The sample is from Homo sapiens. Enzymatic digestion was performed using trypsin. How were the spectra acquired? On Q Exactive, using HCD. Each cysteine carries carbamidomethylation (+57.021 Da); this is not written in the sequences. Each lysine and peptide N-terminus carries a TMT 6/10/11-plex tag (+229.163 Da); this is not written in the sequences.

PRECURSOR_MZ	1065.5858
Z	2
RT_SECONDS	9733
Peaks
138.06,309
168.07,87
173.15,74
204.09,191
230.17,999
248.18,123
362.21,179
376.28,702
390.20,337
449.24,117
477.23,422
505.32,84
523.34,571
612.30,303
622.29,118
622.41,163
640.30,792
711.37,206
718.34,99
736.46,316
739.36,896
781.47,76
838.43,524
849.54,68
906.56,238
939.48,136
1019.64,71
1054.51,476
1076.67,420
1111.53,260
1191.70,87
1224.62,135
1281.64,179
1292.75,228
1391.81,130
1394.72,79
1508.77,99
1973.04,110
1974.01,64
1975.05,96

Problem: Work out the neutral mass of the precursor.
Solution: That works out to 2129.157 Da: (m/z − 1.00728) × 2.

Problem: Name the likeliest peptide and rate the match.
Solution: {"CSYVVTN[+0.9840]GLGINVFK": 0.99}

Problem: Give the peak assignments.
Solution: whole tag = 230.17, b4 = 739.36, b3 = 640.30, y1 = 376.28, y2 = 523.34, b5 = 838.43, b7 = 1054.51, b2 = 477.23, y8 = 1076.67, b1 = 390.20, y4 = 736.46, a3 = 612.30, b8 = 1111.53, y6 = 906.56, y10 = 1292.75, a4 = 711.37, b10 = 1281.64, a1 = 362.21, y3 = 622.41, b6 = 939.48, b9 = 1224.62, y11 = 1391.81, b3-H2O = 622.29, a2 = 449.24, b12 = 1508.77, y9 = 1191.70, b11 = 1394.72, y7 = 1019.64, y5 = 849.54

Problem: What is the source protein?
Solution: Nicotinamide phosphoribosyltransferase (NAMPT, P43490), residues 401 to 415.

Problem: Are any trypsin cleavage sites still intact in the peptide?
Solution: Missed cleavages: none.

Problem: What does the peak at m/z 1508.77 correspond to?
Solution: m/z 1508.77 corresponds to b12, i.e. the first 12 residues (CSYVVTNGLGIN), charge 1+.